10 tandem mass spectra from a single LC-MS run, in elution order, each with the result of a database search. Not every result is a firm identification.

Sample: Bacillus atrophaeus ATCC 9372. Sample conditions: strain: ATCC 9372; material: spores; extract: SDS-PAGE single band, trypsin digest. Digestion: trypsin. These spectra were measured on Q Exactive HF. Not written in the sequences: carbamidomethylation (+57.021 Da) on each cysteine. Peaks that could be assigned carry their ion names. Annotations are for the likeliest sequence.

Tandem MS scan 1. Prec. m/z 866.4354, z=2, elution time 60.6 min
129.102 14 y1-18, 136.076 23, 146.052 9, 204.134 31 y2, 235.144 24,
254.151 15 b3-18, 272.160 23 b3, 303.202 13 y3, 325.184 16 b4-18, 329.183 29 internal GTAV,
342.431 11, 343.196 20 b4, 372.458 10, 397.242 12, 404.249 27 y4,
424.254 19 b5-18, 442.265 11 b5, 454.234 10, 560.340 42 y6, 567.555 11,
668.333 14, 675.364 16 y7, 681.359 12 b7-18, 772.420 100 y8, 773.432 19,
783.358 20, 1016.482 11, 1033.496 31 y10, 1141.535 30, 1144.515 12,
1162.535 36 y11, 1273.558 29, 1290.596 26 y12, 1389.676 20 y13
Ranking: {"IGTAVQECTPN[+0.9840]GVTVGK": 0.99}
Molecular formula: C72H122N20O27S
Theoretical neutral mass: 1730.8509 Da
Bonds covered: 11 of 16
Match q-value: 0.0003

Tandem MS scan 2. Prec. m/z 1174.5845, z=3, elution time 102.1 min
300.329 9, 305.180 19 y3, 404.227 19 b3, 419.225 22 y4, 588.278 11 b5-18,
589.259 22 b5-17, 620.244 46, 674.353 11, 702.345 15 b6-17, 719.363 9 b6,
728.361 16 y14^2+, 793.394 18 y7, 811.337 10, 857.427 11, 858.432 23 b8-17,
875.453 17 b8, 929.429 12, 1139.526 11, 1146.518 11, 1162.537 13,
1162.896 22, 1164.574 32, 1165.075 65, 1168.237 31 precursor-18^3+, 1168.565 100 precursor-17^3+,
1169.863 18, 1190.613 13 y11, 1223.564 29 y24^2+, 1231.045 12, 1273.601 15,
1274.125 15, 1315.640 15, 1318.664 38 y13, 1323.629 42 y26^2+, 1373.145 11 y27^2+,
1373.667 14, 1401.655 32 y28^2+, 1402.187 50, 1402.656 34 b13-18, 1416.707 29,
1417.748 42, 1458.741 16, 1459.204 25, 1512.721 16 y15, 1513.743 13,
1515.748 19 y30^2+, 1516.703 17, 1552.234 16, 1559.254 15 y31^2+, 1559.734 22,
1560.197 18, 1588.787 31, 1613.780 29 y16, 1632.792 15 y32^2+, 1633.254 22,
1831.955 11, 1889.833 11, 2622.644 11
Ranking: {"QKFSDLGVTVTEDDTTAVTGHGAGNLICTLNGTK at M+1": 0.90}
Molecular formula: C148H242N42O55S
Theoretical neutral mass: 3519.7151 Da
Bonds covered: 15 of 33
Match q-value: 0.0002

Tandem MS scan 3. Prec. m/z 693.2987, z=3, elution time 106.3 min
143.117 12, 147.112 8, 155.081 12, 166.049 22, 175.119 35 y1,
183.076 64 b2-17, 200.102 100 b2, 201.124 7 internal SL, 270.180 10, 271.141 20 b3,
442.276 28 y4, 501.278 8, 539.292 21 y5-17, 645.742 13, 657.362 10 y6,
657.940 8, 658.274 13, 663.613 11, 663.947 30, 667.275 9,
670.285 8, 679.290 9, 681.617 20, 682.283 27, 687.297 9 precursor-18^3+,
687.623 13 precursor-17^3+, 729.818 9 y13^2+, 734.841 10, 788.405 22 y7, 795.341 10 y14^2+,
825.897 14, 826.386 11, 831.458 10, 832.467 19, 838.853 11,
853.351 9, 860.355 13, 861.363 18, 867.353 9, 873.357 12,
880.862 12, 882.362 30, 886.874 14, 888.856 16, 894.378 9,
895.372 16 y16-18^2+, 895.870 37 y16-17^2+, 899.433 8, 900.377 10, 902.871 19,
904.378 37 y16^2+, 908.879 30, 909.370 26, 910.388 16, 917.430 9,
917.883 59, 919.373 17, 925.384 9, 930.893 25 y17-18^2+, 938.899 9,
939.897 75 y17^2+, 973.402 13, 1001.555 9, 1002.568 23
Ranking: {"AQASMMTMASLEMTNPAVR and a calcium ion in place of two protons (+37.947 Da), position not fixed by the fragments": 0.90}

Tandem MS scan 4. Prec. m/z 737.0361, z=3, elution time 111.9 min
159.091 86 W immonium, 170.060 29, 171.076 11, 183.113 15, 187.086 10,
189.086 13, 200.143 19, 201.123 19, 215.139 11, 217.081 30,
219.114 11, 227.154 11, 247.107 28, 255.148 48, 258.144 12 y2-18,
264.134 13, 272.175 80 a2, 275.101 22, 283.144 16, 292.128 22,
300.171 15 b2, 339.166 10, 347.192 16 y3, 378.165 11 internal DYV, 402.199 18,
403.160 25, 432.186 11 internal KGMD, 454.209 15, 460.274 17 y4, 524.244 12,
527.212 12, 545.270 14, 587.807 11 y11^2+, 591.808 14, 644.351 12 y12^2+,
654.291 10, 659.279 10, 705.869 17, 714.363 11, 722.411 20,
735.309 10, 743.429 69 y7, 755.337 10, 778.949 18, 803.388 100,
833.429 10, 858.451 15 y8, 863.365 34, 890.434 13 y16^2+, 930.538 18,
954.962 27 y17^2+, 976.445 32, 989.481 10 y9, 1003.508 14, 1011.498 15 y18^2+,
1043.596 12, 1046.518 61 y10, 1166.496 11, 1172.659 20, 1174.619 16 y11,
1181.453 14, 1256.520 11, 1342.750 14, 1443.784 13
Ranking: {"WLEDYVDLKGMDPSVLAEK at M+1": 0.99}
Molecular formula: C100H154N22O32S
Theoretical neutral mass: 2207.0820 Da
Bonds covered: 11 of 18
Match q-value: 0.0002

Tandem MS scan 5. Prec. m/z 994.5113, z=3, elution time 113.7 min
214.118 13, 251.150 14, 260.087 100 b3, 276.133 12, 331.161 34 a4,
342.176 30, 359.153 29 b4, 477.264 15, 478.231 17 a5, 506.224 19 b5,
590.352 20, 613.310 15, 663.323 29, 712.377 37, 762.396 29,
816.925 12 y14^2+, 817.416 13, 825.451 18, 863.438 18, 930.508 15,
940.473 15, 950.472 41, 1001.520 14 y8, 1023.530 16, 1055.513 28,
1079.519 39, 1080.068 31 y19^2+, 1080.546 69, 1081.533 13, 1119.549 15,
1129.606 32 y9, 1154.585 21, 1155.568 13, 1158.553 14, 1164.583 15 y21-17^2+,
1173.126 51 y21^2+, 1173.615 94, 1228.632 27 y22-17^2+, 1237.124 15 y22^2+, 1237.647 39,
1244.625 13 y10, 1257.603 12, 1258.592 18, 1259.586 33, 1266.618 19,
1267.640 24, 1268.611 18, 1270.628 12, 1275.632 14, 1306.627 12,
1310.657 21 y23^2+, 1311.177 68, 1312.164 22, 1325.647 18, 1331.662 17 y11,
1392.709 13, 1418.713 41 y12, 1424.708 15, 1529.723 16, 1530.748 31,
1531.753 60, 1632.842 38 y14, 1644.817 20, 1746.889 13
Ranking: {"SGDVFQSVNADLITLSSDKNEVIEIER at M+3": 0.70, "SGDVFQSVN[+0.9840]ADLITLSSDKNEVIEIER at M+2": 0.20}

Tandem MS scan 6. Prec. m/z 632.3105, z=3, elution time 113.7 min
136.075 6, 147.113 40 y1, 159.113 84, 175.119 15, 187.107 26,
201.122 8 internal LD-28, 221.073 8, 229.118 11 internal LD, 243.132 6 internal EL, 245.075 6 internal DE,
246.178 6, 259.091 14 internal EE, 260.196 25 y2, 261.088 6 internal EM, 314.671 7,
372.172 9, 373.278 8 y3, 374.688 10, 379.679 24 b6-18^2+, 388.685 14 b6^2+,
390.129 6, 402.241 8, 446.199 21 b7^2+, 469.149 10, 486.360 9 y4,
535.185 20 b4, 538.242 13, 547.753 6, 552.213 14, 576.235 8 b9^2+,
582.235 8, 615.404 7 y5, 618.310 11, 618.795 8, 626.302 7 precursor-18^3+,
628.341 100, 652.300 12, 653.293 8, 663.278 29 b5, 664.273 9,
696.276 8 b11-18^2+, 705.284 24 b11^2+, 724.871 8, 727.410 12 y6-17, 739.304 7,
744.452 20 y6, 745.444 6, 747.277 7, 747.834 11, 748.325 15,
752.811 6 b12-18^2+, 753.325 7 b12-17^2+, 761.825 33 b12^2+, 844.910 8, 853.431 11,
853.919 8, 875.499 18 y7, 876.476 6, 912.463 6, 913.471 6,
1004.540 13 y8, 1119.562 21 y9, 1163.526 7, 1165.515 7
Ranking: {"M[+15.9949]FE[-18.0106]EKLDEMEELLLK": 0.45, "M[+15.9949]FEE[-18.0106]KLDEMEELLLK": 0.45, "something unlisted": 0.10}

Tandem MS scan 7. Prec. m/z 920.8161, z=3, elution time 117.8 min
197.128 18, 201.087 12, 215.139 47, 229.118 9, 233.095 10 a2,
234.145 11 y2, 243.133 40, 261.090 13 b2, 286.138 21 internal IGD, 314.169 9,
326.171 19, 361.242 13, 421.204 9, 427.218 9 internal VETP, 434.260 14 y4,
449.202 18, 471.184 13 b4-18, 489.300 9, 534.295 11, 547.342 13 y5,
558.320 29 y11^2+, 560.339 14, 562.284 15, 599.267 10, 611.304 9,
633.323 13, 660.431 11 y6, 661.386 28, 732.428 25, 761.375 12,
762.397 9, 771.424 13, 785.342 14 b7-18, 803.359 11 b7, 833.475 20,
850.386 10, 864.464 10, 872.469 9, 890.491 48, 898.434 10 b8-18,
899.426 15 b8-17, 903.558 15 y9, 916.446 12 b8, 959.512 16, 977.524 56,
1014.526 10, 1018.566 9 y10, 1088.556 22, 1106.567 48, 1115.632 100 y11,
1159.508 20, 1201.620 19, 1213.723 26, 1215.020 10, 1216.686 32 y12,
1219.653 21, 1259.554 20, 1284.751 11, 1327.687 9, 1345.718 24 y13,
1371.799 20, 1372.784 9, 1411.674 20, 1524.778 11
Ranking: {"EMIDVNTIIGDP[+15.9949]VETPDGSVILTVSK at M+2": 0.90}
Molecular formula: C119H200N28O44S
Theoretical neutral mass: 2757.3994 Da
Bonds covered: 12 of 25

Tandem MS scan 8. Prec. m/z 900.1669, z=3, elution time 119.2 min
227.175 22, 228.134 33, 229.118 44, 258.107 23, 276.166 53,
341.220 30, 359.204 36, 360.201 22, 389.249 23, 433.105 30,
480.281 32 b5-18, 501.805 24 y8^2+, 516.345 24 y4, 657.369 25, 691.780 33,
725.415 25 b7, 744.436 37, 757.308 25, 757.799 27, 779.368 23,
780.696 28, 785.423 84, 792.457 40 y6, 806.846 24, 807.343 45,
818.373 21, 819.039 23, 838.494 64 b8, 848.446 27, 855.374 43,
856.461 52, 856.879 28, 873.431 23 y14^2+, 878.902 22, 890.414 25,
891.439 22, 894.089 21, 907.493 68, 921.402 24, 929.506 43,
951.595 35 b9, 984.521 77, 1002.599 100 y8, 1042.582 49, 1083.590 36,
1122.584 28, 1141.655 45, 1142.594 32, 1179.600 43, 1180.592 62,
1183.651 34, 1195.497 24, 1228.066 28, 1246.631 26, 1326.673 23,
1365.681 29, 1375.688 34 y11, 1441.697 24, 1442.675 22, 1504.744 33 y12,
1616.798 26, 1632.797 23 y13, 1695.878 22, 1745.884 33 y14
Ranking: {"TPLSVINLIIQEEDEPIFEQIKK at M+2": 0.90}
Molecular formula: C123H202N28O39
Theoretical neutral mass: 2695.4684 Da
Bonds covered: 9 of 22
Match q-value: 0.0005

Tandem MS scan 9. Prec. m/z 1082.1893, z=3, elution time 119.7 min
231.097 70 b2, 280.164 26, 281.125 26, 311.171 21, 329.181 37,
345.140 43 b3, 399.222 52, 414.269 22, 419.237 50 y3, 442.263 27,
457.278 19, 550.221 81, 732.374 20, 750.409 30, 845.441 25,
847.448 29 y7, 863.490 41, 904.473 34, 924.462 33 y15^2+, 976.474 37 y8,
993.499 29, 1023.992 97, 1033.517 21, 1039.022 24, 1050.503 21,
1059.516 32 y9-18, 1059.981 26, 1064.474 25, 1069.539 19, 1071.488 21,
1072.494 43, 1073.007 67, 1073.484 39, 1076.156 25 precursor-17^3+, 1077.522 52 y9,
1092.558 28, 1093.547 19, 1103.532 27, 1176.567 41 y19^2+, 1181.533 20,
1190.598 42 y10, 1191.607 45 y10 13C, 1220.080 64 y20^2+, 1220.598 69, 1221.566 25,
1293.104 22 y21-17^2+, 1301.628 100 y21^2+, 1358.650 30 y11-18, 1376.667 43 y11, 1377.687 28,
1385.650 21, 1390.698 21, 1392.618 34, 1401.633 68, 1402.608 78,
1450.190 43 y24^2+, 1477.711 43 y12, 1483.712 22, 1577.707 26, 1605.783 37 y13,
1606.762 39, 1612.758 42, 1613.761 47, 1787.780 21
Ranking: {"TENPSIYSFELDELQTWLTENGEKPFR at M+1": 0.90}
Molecular formula: C146H215N35O49
Theoretical neutral mass: 3242.5408 Da
Bonds covered: 14 of 26
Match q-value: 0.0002

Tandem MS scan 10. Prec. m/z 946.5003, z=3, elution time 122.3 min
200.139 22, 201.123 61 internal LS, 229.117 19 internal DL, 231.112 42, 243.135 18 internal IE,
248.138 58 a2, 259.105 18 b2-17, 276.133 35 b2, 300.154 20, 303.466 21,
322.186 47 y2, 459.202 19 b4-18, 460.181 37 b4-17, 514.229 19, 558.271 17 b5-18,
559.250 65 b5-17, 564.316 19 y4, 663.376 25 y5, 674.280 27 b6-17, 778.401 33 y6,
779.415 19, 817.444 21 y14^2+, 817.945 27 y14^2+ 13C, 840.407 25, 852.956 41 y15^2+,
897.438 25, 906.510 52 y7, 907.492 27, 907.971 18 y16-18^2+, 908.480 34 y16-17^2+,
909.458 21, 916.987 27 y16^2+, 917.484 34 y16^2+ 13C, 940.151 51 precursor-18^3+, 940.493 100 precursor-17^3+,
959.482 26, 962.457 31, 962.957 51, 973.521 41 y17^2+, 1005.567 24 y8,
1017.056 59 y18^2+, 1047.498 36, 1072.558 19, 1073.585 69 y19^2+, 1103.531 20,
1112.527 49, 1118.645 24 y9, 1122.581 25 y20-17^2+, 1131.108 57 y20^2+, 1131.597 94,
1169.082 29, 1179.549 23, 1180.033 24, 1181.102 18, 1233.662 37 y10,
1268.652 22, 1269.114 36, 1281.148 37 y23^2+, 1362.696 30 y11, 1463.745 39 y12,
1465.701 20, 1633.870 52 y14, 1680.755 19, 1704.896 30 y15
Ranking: {"QFSNVDLSIQAGLTEDLVKDVIEFR at M+1": 0.99}
Molecular formula: C126H202N32O42
Theoretical neutral mass: 2835.4654 Da
Bonds covered: 18 of 24
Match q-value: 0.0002